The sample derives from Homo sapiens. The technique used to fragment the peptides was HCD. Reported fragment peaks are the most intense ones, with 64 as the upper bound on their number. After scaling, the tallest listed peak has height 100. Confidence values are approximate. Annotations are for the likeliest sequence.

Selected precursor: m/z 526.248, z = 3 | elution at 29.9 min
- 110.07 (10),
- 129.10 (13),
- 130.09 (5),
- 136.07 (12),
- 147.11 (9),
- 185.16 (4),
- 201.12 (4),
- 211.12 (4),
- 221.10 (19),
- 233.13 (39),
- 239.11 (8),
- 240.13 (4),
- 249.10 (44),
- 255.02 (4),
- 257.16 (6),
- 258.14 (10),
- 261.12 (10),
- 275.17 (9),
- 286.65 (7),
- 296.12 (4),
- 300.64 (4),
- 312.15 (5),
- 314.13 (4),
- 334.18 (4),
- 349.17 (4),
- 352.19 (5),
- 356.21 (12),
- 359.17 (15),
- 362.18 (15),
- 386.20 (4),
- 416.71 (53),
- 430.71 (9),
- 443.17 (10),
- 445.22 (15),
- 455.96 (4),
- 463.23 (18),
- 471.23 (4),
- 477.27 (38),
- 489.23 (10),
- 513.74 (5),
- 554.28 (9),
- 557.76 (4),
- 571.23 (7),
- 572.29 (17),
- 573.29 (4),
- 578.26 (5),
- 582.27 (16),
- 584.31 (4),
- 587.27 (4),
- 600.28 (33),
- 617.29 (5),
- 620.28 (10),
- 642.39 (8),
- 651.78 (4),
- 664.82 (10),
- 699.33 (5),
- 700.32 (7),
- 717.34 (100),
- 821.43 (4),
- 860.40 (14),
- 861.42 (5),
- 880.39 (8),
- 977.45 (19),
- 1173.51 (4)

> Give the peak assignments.
y1 (147.11), y2 (275.17), y5 (620.28), y6 (717.34), y6²⁺ (359.17), y7 (880.39), y8 (977.45), y8²⁺ (489.23), y9²⁺ (557.76), y11²⁺ (664.82), b2 (249.10), b3 (362.18), b4 (463.23), b5 (600.28), b5²⁺ (300.64), b6²⁺ (349.17), b7 (860.40), b7²⁺ (430.71), b10²⁺ (587.27), b11²⁺ (651.78), y1-H2O (129.10), y1-NH3 (130.09), y2-H2O (257.16), y2-NH3 (258.14), y3-H2O (386.20), y6-H2O (699.33), b4-H2O (445.22), b5-H2O (582.27), b9-H2O²⁺ (513.74), b10-H2O²⁺ (578.26), a2 (221.10), a3 (334.18), a5 (572.29), internal TH-CO (211.12), internal PY-CO (233.13), internal TH (239.11), internal PY (261.12), internal PSE-H2O (296.12), internal PSE (314.13), internal HLT (352.19), internal PSEE (443.17), internal PSEEQ (571.23), Imm-H (110.07), Imm-Y (136.07)

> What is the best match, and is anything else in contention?
#1 [-17.0265]-QHLTHPYPSEEQK: 99%

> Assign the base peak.
Ion y6 is the peak at m/z 717.34: the last 6 residues (PSEEQK), charge 1+.